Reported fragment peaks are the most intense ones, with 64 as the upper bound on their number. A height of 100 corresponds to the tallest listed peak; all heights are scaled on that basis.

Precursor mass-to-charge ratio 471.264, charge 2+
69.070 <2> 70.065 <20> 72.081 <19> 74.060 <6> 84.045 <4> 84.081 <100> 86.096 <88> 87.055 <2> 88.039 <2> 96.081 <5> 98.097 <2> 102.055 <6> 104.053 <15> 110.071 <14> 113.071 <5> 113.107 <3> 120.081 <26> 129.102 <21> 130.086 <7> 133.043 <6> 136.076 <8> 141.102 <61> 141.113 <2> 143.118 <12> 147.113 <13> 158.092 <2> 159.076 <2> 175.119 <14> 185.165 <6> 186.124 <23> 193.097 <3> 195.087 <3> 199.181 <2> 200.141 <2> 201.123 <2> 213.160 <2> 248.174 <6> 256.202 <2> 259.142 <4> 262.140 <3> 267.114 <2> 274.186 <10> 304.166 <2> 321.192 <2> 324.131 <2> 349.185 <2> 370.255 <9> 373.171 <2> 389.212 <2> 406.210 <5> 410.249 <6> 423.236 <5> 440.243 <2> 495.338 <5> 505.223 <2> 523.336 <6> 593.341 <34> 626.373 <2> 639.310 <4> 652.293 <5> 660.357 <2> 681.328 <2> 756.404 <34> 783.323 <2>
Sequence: [Carbamidomethyl]-KYGIFTR (50%); or K[Carbamidomethyl]YGIFTR (35%)
Protein match: Small ribosomal subunit protein uS4 (rpsD, P56011) | Residues: 180-186 | Taxon: Helicobacter pylori | Observed mass: 940.513 Da
Fragment ions under the best match: 84.08 = imm. K-NH3, 86.10 = imm. L/I, 593.34 = y5, 756.40 = y6, 120.08 = imm. F, 186.12 = b1, 175.12 = y1, 136.08 = imm. Y, 74.06 = imm. T, 423.24 = y3, 406.21 = b3, 259.14 = y2-NH3, 158.09 = y1-NH3, 349.19 = b2, 321.19 = a2

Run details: Recorded for this sample: organism: Helicobacter pylori. Digestion enzyme: trypsin.